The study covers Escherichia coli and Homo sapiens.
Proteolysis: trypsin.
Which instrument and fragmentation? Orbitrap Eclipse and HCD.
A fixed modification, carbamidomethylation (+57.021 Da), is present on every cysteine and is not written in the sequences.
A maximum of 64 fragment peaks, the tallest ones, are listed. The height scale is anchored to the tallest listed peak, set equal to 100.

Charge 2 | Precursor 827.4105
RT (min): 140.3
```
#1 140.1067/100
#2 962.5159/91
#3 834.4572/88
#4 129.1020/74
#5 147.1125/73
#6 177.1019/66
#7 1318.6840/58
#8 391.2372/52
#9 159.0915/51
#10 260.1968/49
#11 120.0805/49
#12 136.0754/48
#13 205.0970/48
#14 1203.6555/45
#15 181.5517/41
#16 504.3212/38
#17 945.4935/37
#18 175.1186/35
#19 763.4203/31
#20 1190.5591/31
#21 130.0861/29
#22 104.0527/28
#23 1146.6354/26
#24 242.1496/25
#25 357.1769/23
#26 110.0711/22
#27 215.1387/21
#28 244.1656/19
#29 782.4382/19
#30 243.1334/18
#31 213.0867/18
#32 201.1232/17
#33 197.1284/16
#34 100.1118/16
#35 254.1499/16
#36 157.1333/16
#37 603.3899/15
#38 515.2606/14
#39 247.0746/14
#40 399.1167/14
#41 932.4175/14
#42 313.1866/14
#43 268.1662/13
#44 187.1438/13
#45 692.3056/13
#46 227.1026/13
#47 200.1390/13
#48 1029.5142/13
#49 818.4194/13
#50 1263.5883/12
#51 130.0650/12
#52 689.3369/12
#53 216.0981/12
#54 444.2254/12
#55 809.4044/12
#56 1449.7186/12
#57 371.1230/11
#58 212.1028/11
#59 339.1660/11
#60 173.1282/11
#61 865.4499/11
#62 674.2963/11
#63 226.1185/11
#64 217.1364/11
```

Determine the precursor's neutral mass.
With 1.00728 as the proton mass, (m/z − 1.00728) × 2 = 1652.806 Da.

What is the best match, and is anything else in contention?
GFMDGK[+56.0262]QACVLMIK - very likely, 90%

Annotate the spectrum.
mz,ion
104.0527,immonium M
120.0805,immonium F
129.1020,y1-H2O
130.0861,y1-NH3
147.1125,y1
177.1019,a2
205.0970,b2
242.1496,internal-GK[+56.0262]
247.0746,internal-MD
260.1968,y2
313.1866,internal-K[+56.0262]Q
357.1769,internal-DGK[+56.0262]
391.2372,y3
444.2254,internal-ACVL
504.3212,y4
603.3899,y5
674.2963,b6-H2O
692.3056,b6
763.4203,y6
834.4572,y7
945.4935,y8-NH3
962.5159,y8
1146.6354,y9
1203.6555,y10
1263.5883,b11
1318.6840,y11
1449.7186,y12

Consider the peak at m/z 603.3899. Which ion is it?
What appears at m/z 603.3899 is y5, namely the last 5 residues (VLMIK), charge 1+.

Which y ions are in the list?
y1, y2, y3, y4, y5, y6, y7, y8, y9, y10, y11 and y12.

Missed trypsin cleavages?
Count: 0.

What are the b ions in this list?
b2, b6 and b11.